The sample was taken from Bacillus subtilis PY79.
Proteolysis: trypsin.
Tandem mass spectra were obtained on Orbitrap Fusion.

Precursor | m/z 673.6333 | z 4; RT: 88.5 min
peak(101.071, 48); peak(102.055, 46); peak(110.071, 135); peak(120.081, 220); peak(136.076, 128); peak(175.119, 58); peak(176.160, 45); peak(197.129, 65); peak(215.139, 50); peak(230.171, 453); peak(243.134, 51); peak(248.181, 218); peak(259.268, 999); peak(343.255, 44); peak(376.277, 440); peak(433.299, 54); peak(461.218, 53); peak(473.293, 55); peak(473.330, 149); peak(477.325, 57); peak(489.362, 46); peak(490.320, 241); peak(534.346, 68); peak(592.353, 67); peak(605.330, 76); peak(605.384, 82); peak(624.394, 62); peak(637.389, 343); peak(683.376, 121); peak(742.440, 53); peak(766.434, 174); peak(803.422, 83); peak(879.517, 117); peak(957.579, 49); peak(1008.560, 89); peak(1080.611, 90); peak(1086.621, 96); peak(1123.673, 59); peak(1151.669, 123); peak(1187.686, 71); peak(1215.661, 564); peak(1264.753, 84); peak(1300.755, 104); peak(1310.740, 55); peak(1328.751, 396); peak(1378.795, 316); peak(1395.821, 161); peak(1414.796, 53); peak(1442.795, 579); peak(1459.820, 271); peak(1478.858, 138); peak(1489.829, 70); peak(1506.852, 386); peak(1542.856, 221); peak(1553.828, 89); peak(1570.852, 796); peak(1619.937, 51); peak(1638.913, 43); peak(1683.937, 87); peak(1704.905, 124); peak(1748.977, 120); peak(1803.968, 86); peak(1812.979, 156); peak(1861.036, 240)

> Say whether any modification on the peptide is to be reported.
Yes. To report: a TMT 6/10/11-plex tag on the N-terminus, oxidation on M6 and a TMT 6/10/11-plex tag on K18.

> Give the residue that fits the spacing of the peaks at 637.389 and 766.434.
Subtraction gives 129.045, which matches the residue mass of glutamate (E) (129.043).

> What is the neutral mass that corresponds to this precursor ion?
Evaluating 4 × (m/z − 1.00728) gives 2690.504 Da.

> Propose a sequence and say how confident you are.
(+229.16)-ILRPTM(+15.99)EELNQIELEFNK(+229.16) - fairly confident

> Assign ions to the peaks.
101.071 → Q immonium
102.055 → E immonium
120.081 → F immonium
215.139 → int(EL-CO)
230.171 → whole tag
243.134 → int(EL)
343.255 → b1
376.277 → y1
473.293 → y2-NH3
490.320 → y2
637.389 → y3
766.434 → y4
879.517 → y5
957.579 → b6
1008.560 → y6
1086.621 → b7
1151.669 → b8-CH4SO
1215.661 → b8
1264.753 → b9-CH4SO
1300.755 → a9
1310.740 → b9-H2O
1328.751 → b9
1378.795 → b10-CH4SO
1414.796 → a10
1442.795 → b10
1506.852 → b11-CH4SO
1542.856 → a11
1553.828 → b11-NH3
1570.852 → b11
1619.937 → b12-CH4SO
1683.937 → b12
1748.977 → b13-CH4SO
1812.979 → b13

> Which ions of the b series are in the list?
b1, b6, b7, b8, b9, b10, b11, b12 and b13.

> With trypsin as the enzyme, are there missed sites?
The peptide contains none.

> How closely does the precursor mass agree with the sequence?
The theoretical value, m/z 673.6252, yields a relative error of +12.0 ppm.